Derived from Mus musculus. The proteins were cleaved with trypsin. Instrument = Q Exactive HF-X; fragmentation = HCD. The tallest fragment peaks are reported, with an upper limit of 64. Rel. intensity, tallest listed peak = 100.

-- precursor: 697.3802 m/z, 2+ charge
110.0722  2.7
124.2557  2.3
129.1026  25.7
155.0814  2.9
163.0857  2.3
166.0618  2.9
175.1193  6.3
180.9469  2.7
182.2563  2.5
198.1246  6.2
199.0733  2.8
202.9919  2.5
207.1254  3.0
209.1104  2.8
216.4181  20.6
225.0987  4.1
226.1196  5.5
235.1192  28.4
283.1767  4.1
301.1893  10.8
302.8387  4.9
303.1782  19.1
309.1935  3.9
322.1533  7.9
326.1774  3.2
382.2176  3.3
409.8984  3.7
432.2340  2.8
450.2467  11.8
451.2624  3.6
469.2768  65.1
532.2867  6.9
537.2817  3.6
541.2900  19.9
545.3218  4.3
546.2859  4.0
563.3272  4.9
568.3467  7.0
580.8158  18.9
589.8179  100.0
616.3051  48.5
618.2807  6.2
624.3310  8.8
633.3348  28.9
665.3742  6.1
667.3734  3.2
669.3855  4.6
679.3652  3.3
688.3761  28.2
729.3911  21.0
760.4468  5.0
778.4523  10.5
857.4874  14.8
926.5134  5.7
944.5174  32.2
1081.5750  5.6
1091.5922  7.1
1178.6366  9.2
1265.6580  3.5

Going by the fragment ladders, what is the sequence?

The precursor appears at m/z 697.3802 with charge 2+; its neutral mass is 1392.746 Da.

y series from the C-terminal end, starting value H2O + H+ (19.018):
y1 175.1193: +156.1015 = R
y2 303.1782: +128.0589 = Q
y? 616.3051: +313.1269 = unidentified residues
y? 729.3911: +113.0860 = L/I
y? 857.4874: +128.0963 = K
y? 944.5174: +87.0300 = S
y? 1081.5750: +137.0576 = H
y? 1178.6366: +97.0616 = P
y? 1265.6580: +87.0214 = S
Gap from the last y ion to MH+: 128.10 = K

Beginning at a proton (1.007), read the b ions from the N-terminus:
b? 450.2467: +449.2394 = unidentified residues
b? 537.2817: +87.0350 = S
b? 665.3742: +128.0925 = K
b? 778.4523: +113.0781 = L/I
b? 1091.5922: +313.1399 = unidentified residues
Step from the final b ion to the whole peptide (MH+ - H2O): 284.15 = tentatively Q + R, order unknown

Partial sequence: KSPHSKL<gap 313.1399>QR. Each L may be isoleucine.

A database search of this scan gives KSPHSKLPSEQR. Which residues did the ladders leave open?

Gap 313.1399 -> PSE (313.127)
The whole peptide comes to 1392.747 Da, against 1392.746 measured.

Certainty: secure, 99%
Annotated peaks: 589.82 -> y10++; 616.31 -> y5; 944.52 -> y8; 633.33 -> y11++; 235.12 -> internal PH; 688.38 -> prec-H2O++; 729.39 -> y6; 541.29 -> y9++; 303.18 -> y2; 580.82 -> y10-H2O++; 857.49 -> y7; 450.25 -> b4; 778.45 -> b7; 1178.64 -> y10; 624.33 -> y11-H2O++; 322.15 -> internal SPH; 1091.59 -> b10; 532.29 -> y9-H2O++; 175.12 -> y1; 198.12 -> b2-H2O; 665.37 -> b6; 926.51 -> y8-H2O; 1081.58 -> y9; 760.45 -> b7-H2O; 563.33 -> internal PHSKL; 225.10 -> internal HS; 537.28 -> b5; 1265.66 -> y11; 207.13 -> internal PH-CO; 432.23 -> b4-H2O; 110.07 -> imm H